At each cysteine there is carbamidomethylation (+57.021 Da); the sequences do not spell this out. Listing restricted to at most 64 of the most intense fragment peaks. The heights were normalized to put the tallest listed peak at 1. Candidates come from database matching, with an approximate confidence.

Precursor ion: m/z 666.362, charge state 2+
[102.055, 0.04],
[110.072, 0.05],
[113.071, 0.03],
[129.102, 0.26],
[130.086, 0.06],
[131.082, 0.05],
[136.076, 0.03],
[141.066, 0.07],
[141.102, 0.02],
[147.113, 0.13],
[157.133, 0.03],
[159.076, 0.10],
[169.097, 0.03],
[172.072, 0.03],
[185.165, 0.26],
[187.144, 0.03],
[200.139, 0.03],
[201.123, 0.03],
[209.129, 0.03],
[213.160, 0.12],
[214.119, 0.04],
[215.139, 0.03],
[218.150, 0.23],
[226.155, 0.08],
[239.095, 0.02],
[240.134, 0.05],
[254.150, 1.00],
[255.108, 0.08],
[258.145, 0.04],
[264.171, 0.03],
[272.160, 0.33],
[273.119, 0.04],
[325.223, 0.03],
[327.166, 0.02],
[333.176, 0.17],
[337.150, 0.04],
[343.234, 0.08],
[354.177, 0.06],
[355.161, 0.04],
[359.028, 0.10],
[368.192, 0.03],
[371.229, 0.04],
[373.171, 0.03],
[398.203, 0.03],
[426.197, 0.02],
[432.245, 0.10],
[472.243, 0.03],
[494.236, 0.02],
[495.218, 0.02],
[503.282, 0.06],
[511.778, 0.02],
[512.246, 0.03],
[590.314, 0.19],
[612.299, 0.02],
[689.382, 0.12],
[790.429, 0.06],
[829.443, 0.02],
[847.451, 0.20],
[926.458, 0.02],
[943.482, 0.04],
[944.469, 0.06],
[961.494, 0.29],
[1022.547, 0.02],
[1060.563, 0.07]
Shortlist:
- GTLVNGTVSAVDAK - near certain
Chemical formula: C56H98N16O21 | Explained intensity: 83% | Backbone bonds with an ion: 12 of 13 | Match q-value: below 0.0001 | Species: Aliivibrio salmonicida | Residues whose order the peaks leave open: G1-T2
Labelled peaks:
- y1-H2O, 129.102
- y1-NH3, 130.086
- a2, 131.082
- b2-H2O, 141.066
- y1, 147.113
- b2, 159.076
- NG internal, 172.072
- LV-CO internal, 185.165
- TL-CO internal, 187.144
- y2-H2O, 200.139
- y2-NH3, 201.123
- LV internal, 213.160
- VN internal, 214.119
- TL internal, 215.139
- y2, 218.150
- GTV-H2O internal, 240.134
- b3-H2O, 254.150
- NGT-H2O internal, 255.108
- GTV internal, 258.145
- b3, 272.160
- NGT internal, 273.119
- y3, 333.176
- a4, 343.234
- b4, 371.229
- SAVD internal, 373.171
- y4, 432.245
- y10-H2O 2+, 472.243
- y5, 503.282
- y6, 590.314
- y7, 689.382
- y8, 790.429
- b9, 829.443
- y9, 847.451
- y10-H2O, 943.482
- y10-NH3, 944.469
- y10, 961.494
- y11, 1060.563

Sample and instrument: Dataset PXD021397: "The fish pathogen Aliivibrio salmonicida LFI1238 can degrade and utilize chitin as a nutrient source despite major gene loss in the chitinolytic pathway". The biological material was derived from Aliivibrio salmonicida LFI1238. Recorded for this sample: strain: LFI1238; medium: minimal medium with 1% beta-chitin as sole carbon source; time: mid-exponential phase. Enzyme used for proteolysis: trypsin. Fragment spectra were generated by HCD and measured on Q Exactive.